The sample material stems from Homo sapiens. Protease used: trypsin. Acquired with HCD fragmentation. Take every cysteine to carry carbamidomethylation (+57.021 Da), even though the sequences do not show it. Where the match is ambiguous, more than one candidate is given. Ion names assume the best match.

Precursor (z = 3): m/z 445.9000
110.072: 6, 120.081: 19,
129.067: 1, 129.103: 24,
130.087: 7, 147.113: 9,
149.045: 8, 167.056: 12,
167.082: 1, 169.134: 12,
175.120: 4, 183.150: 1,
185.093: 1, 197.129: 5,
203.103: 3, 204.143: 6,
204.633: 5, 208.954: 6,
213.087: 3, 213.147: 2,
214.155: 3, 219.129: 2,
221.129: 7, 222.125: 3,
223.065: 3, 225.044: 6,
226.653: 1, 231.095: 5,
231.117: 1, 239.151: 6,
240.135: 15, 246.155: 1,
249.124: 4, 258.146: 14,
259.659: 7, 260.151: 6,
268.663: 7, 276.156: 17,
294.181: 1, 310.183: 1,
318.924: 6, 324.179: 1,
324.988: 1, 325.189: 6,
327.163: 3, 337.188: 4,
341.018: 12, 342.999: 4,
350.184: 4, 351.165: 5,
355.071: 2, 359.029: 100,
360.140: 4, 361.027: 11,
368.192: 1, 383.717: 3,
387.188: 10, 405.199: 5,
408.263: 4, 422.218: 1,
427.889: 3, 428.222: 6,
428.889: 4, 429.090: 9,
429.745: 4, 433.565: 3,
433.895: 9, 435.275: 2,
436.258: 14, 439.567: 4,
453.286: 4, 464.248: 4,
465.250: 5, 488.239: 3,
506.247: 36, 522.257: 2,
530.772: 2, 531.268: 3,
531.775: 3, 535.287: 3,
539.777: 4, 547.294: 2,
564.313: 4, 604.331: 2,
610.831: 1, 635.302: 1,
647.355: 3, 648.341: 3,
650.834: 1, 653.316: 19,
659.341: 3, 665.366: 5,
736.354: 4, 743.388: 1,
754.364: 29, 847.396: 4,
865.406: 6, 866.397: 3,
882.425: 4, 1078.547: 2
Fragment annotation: y1 = 147.113, y2 = 276.156, y3 = 405.199, y3++ = 203.103, y4 = 506.247, y5 = 653.316, y5++ = 327.163, y6 = 754.364, y7 = 882.425, y9 = 1078.547, y9++ = 539.777, b4 = 453.286, y1-H2O = 129.103, y1-NH3 = 130.087, y2-H2O = 258.146, y3-H2O = 387.188, y4-H2O = 488.239, y5-H2O = 635.302, y6-H2O = 736.354, y9-H2O++ = 530.772, y9-NH3++ = 531.268, b2-H2O = 239.151, b2-NH3 = 240.135, b3-NH3 = 337.188, b4-H2O = 435.275, b4-NH3 = 436.258, b5-NH3 = 564.313, b6-NH3 = 665.366, precursor-H2O+++ = 439.567, PVQ internal = 325.189, TEE internal = 360.140, imm F = 120.081
Suggested sequence: QKPVQTFTEEK with an M+1 precursor - favoured, 65%; alternatively Q(deam)KPVQTFTEEK - outside chance, 20%
From protein: Tropomodulin-3 (TMOD3, Q9NYL9) | Protein's organism: Homo sapiens | Neutral mass: 1334.678 Da (M+1 peak)